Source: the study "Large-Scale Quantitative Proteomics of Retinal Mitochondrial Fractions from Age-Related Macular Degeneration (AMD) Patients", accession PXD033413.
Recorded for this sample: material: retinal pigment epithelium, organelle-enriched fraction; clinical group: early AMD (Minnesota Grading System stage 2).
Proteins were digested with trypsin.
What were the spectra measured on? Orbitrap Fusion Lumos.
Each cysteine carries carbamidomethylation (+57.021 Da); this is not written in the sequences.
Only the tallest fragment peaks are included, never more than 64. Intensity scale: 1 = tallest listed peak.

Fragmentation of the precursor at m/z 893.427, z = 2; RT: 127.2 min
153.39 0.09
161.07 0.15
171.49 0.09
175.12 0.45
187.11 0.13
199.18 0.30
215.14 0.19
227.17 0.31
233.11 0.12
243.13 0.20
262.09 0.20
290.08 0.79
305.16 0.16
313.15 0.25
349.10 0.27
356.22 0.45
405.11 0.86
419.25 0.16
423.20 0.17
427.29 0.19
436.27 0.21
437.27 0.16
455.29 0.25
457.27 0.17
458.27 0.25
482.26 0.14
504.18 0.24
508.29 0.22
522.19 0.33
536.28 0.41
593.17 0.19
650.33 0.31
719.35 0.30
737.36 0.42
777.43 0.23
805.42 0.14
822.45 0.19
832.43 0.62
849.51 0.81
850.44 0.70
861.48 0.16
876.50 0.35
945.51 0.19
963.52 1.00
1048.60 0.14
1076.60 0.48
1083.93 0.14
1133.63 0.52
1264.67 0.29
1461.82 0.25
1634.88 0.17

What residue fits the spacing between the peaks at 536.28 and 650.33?
The distance between the peaks is 114.05, which fits the residue mass of asparagine (N), 114.04.

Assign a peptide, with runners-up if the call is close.
LGDHLNSILLGMCEDV
Probability: 0.99

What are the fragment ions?
* 199.18 = internal-IL-28
* 227.17 = internal-IL
* 233.11 = y2
* 262.09 = internal-CE-28
* 290.08 = internal-CE
* 349.10 = internal-GMC
* 405.11 = internal-CED
* 423.20 = b4
* 427.29 = internal-SILL
* 482.26 = b9^2
* 504.18 = y4-18
* 508.29 = a5
* 522.19 = y4
* 536.28 = b5
* 650.33 = b6
* 719.35 = b7-18
* 737.36 = b7
* 822.45 = a8
* 832.43 = b8-18
* 850.44 = b8
* 945.51 = b9-18
* 963.52 = b9
* 1076.60 = b10
* 1133.63 = b11
* 1264.67 = b12

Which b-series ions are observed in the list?
b4, b5, b6, b7, b8, b9, b10, b11 and b12.